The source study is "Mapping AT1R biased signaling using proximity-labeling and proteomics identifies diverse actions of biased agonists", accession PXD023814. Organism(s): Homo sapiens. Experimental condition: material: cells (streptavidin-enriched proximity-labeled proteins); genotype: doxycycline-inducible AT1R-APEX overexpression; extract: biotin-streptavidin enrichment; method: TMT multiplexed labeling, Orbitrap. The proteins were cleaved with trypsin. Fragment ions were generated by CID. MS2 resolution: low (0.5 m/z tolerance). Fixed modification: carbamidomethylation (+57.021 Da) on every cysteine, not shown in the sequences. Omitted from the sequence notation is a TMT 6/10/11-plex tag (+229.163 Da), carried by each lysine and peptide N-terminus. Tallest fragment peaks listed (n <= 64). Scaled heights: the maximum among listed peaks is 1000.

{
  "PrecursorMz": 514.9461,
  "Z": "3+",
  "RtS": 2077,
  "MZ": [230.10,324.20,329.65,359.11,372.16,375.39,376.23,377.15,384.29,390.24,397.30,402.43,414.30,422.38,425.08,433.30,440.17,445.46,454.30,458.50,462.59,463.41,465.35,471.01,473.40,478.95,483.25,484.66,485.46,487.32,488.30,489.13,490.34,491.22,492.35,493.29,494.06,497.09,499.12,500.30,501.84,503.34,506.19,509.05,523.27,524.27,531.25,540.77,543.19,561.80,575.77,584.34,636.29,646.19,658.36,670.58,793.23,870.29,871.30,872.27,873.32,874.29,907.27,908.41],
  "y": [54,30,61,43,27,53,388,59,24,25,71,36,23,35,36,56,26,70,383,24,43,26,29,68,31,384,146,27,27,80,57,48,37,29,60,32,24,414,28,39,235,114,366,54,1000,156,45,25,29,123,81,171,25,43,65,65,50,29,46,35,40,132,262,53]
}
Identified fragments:
mz,ion
376.23,y1
523.27,y2
636.29,y3
531.25,b3
646.19,b4
793.23,b5
907.27,b6
454.30,b6^2
584.34,b8^2
501.84,b7-H2O^2
503.34,a3
575.77,b8-H2O^2 or b8-NH3^2
377.15,y1 13C
524.27,y2 13C
908.41,b6 13C
Interpretation: TAEDM[Oxidation]NLFK
How sure: very strong, 99%
Modified residues: oxidation on M5
Theoretical neutral mass: 1541.8165 Da
Error: -0.0 ppm
Matched intensity: 48%
Bonds covered: 6 of 8
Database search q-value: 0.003
Protein: Acyl-CoA 6-desaturase (FADS2, O95864)
Residues: 119-127
Protein's organism: Homo sapiens
Residues the ladder does not order: T1-E3